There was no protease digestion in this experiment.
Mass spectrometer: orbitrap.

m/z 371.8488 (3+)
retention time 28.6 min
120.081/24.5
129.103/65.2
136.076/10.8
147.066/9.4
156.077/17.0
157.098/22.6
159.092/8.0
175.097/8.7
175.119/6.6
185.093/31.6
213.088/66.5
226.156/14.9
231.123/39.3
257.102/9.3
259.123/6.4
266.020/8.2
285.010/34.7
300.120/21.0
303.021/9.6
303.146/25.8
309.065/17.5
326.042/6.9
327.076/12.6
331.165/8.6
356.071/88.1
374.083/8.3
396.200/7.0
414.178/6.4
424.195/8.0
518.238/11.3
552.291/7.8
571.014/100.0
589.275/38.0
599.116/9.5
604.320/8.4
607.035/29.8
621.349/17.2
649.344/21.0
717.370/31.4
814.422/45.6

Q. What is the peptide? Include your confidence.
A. SPDPKASQHF
Confidence: 0.99
Other contenders: none

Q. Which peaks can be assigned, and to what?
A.
814.42 y7
589.28 y5
185.09 b2
717.37 y6
303.15 y2
120.08 imm(F)
157.10 a2
300.12 b3
649.34 internal-PKASQH
518.24 y4
424.20 internal-ASQH
414.18 y3-NH3